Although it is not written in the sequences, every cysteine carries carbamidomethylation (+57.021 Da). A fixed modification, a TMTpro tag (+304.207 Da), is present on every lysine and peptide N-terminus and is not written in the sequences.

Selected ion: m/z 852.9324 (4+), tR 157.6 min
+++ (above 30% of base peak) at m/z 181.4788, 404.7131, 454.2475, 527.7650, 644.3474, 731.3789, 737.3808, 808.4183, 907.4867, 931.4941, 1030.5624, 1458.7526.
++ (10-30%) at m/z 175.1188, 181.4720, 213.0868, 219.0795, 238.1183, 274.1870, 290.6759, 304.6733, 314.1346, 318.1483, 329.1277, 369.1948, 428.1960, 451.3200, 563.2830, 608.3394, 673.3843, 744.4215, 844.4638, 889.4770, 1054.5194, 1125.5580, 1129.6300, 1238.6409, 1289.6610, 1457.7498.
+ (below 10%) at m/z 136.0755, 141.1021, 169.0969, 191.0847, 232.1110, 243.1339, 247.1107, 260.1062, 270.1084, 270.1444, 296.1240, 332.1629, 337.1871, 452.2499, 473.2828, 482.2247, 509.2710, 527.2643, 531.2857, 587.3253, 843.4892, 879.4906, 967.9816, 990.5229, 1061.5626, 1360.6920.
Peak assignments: 808.42 (b5+) | 931.49 (y9+) | 731.38 (y7+) | 907.49 (b6+) | 737.38 (b4+) | 1030.56 (y10+) | 644.35 (y6+) | 1458.75 (y14+ isotope) | 1457.75 (y14+) | 213.09 (internal-PD) | 314.13 (internal-TPD) | 329.13 (internal-PAC) | 844.46 (y8+) | 175.12 (y1+) | 608.34 (b3+) | 1129.63 (y11+) | 1125.56 (b8+) | 1289.66 (y12+) | 219.08 (internal-M(+15.99)A) | 744.42 (b5-CH4SO+) | 1054.52 (b7+) | 889.48 (b6-H2O+) | 673.38 (b4-CH4SO+) | 274.19 (y2+) | 428.20 (internal-PACV) | 1238.64 (b9+) | 318.15 (internal-AVM(+15.99)) | 296.12 (internal-TPD-H2O) | 191.08 (internal-M(+15.99)A-CO) | 990.52 (b7-CH4SO+) | 452.25 (b1+) | 509.27 (b2+) | 843.49 (b6-CH4SO+) | 473.28 (y4+) | 482.22 (internal-PDTPA) | 332.16 (internal-M(+15.99)AL) | 169.10 (internal-PA) | 1061.56 (b8-CH4SO+) | 527.26 (internal-PACVV) | 260.11 (internal-CV) | 270.14 (internal-TPA) | 141.10 (internal-PA-CO) | 247.11 (internal-VM(+15.99)) | 1360.69 (y13+) | 587.33 (y5+) | 232.11 (internal-CV-CO) | 879.49 (a6+) | 243.13 (internal-LE)
Sequence: M(+15.99)GVEAVM(+15.99)ALLEGTPDTPACVVSLSGNQAVR
Confidence in the match: secure, 99%
Mass error: -1.6 ppm | Matched intensity: 68% | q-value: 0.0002 | Measured neutral mass: 3407.700 Da | Order not shown by the fragments: L10-T16, Q27-A28

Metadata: The study covers Homo sapiens and Mus musculus. Recorded for this sample: run type: fraction series; material: hippocampus; tmt channels: wild type and Crbn knockout mice (4 each); fraction: 4. Proteins were digested with trypsin. Instrument: Orbitrap Eclipse (fragmentation by HCD).